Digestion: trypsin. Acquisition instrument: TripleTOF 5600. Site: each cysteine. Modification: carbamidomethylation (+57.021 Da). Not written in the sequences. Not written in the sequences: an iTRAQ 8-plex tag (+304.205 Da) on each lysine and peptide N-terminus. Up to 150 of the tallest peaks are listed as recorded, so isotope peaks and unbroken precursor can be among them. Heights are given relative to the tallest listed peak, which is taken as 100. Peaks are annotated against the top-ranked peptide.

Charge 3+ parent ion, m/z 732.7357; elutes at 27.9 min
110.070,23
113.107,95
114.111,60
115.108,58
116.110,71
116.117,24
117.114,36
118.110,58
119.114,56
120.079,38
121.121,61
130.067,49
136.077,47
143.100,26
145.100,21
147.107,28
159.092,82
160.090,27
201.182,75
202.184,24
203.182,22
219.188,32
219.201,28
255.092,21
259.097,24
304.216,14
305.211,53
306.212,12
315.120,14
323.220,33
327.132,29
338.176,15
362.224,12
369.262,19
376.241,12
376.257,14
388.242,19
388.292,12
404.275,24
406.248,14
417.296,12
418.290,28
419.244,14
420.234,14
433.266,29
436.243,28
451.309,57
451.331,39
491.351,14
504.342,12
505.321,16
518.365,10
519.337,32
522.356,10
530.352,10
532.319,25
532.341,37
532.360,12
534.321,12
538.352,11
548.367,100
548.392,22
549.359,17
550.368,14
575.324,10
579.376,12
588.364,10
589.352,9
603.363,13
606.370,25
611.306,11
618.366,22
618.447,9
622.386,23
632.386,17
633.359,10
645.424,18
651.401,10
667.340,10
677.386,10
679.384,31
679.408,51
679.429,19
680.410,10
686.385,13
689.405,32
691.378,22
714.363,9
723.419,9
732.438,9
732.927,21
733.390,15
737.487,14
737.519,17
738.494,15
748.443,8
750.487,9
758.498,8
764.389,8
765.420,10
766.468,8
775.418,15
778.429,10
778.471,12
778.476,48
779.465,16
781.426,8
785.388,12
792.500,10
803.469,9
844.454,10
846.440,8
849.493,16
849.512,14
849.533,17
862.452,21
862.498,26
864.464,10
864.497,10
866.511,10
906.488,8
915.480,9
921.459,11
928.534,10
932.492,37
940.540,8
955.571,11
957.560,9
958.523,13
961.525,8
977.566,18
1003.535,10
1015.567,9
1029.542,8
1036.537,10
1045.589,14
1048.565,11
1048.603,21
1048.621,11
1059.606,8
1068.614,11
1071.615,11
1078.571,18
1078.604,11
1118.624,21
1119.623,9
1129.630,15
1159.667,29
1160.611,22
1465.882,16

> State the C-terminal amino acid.
Lysine, K.

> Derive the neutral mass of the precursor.
2195.185 Da, which is the difference m/z − 1.00728 multiplied by 3.

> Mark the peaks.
{"451.309": "y1 +K", "548.367": "y2 +P", "792.500": "y4 +PF", "376.257": "b1 +A", "433.266": "b2 +G", "532.341": "b3 +V", "679.408": "b4 +F", "778.476": "b5 +V", "849.512": "b6 +A", "977.566": "b7 +Q", "1048.603": "b8 +A", "388.242": "y4-17^2", "1003.535": "y7-17", "504.342": "a3", "305.211": "intact tag", "113.107": "reporter", "114.111": "reporter", "115.108": "reporter", "116.110": "reporter", "116.117": "reporter", "117.114": "reporter", "118.110": "reporter", "119.114": "reporter", "121.121": "reporter", "306.212": "intact tag M+1", "680.410": "b4 M+1"}

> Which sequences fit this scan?
AGVFVAQAAGNGGPFPK
Match probability: 0.98